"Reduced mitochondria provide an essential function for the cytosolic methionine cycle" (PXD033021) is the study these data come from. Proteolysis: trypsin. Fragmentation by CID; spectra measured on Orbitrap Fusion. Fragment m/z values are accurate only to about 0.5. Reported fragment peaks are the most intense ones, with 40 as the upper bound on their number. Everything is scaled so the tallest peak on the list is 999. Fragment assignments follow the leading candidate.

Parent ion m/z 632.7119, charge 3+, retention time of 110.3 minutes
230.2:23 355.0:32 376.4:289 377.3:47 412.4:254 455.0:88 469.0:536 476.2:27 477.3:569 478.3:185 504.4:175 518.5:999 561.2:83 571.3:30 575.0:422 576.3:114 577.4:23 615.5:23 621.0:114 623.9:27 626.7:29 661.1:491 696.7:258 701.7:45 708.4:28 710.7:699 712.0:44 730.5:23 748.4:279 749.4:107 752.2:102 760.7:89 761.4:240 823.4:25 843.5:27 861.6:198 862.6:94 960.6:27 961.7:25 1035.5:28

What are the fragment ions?
518.5 -> b7++, 710.7 -> b11++, 477.3 -> y2, 469.0 -> b6++, 661.1 -> b10++, 575.0 -> b8++, 376.4 -> y1, 748.4 -> y5, 412.4 -> b5++, 761.4 -> b12++, 861.6 -> y6, 478.3 -> y2 13C, 576.3 -> y3, 749.4 -> y5 13C, 752.2 -> b12-H2O++, 862.6 -> y6 13C, 377.3 -> y1 13C, 355.0 -> b4++, 571.3 -> b3, 626.7 -> parent-H2O+++, 1035.5 -> b7, 708.4 -> b4, 843.5 -> y6-H2O, 960.6 -> y7, 823.4 -> b5, 577.4 -> y3 13C, 730.5 -> y5-H2O, 615.5 -> y4-H2O

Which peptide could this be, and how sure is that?
(tmt)-EVLHDLVIDGVTK(tmt) 99%